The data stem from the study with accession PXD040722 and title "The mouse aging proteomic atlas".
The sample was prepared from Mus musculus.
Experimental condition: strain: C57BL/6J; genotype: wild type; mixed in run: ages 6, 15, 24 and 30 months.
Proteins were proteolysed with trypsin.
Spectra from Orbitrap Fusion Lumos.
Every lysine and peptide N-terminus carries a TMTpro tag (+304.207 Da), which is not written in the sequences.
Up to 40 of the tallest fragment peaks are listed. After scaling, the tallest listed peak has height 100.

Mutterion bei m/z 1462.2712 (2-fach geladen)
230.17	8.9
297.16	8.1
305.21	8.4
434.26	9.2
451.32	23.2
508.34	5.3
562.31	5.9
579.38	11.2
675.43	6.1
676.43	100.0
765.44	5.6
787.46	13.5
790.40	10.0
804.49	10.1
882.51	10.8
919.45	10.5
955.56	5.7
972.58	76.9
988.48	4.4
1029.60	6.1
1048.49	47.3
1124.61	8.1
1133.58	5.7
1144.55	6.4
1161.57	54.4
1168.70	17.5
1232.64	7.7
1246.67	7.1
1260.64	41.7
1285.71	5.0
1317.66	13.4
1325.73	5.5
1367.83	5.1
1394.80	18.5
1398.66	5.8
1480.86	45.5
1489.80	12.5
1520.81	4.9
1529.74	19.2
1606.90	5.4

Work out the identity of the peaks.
[(451.32, "y1"), (579.38, "y2"), (676.43, "y3"), (804.49, "y4"), (972.58, "y6"), (1168.70, "y8"), (1394.80, "y10"), (434.26, "b1"), (562.31, "b2"), (790.40, "b5"), (919.45, "b6"), (1048.49, "b7"), (1161.57, "b8"), (1260.64, "b9"), (1317.66, "b10"), (1529.74, "b12"), (787.46, "y4-NH3"), (955.56, "y6-NH3"), (1144.55, "b8-NH3"), (1133.58, "a8"), (1232.64, "a9"), (297.16, "internal PAQ"), (305.21, "tag ion")]

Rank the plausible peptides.
  EQGGNEELVGPDPEPVPAQPQK, near certain, 99%

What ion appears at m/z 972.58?
The annotation at m/z 972.58 is y6, which stands for the last 6 residues (PAQPQK), charge 1+.

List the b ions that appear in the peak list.
b1, b2, b5, b6, b7, b8, b9, b10 and b12.

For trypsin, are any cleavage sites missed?
It has none.